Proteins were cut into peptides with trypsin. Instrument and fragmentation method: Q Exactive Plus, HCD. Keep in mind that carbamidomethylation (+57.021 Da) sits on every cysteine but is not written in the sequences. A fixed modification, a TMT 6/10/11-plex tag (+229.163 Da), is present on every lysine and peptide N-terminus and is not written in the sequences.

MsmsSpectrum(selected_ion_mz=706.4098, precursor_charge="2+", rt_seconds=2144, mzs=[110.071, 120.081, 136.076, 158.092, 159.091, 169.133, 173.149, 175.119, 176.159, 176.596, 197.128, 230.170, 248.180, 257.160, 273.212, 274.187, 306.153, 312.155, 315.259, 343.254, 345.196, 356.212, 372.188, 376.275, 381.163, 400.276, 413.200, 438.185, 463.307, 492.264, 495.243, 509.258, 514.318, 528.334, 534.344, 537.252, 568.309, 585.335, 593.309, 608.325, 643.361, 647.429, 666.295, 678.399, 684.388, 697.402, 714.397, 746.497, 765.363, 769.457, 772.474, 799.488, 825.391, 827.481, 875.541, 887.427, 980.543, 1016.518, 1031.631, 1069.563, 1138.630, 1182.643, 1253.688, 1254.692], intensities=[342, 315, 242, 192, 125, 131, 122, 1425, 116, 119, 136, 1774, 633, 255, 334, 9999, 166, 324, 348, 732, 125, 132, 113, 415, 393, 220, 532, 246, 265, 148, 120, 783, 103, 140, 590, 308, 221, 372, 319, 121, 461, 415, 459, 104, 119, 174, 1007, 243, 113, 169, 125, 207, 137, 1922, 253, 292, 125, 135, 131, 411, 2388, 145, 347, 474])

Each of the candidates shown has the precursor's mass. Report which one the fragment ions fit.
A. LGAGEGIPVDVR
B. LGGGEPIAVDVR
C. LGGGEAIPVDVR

(C)
b and y ions matched to peaks: 10 for A, 9 for B and 12 for C.

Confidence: 0.99
Peaks accounted for: 158.092: y1-NH3; 169.133: PV-CO internal; 175.119: y1; 197.128: PV internal; 230.170: whole tag; 257.160: y2-NH3; 274.187: y2; 312.155: PVD internal; 315.259: a1; 343.254: b1; 372.188: y3-NH3; 400.276: b2; 514.318: b4; 568.309: y5-NH3; 585.335: y5; 643.361: b5; 697.402: p-H2O^2+; 714.397: b6; 769.457: y7; 799.488: a7; 827.481: b7; 1069.563: y11; 1138.630: b10